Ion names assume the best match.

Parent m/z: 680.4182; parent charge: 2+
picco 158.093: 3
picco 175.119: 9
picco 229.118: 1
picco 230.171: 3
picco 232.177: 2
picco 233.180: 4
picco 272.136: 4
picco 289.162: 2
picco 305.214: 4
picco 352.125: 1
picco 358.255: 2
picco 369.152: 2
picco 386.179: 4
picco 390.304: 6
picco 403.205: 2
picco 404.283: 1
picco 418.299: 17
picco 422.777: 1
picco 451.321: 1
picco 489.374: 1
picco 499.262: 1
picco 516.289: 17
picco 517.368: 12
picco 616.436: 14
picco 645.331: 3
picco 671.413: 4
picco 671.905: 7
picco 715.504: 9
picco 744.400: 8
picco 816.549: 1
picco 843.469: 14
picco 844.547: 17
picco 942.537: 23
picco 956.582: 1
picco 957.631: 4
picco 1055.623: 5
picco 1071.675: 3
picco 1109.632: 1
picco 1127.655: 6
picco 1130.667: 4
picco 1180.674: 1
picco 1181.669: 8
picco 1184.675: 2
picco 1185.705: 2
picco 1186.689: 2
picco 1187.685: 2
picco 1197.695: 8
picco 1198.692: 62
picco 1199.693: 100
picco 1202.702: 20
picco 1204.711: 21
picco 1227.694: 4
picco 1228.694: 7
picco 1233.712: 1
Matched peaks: 175.119 y1 +R, 289.162 y2 +N, 403.205 y3 +N, 516.289 y4 +L, 645.331 y5 +E, 744.400 y6 +V, 843.469 y7 +V, 942.537 y8 +V, 418.299 b1 +[TMTpro]-L, 517.368 b2 +V, 616.436 b3 +V, 715.504 b4 +V, 844.547 b5 +E, 957.631 b6 +L, 1071.675 b7 +N, 158.093 y1-NH3, 272.136 y2-NH3, 386.179 y3-NH3, 499.262 y4-NH3, 390.304 a1, 489.374 a2, 816.549 a5, 671.413 prec-H2O(2+), 671.905 prec-NH3(2+), 305.214 whole tag
Candidate sequences:
  [TMTpro]-LVVVELNNR (prob. 0.99)
Modifications: a TMTpro tag on the N-terminus
Molecular formula: C54[13C]7H107N15[15N]2O17
Precursor mass error: +0.9 ppm
Backbone bonds with an ion: 8 of 8
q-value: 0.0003
Source protein: E3 ubiquitin-protein ligase HECTD1 (Hectd1, Q69ZR2)
Position in protein: 106-114
Organism: Mus musculus
Measured neutral mass: 1358.822 Da
Residues the ladder does not order: none

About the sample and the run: The sample was prepared from Mus musculus. Digest: trypsin. Fragmentation = HCD.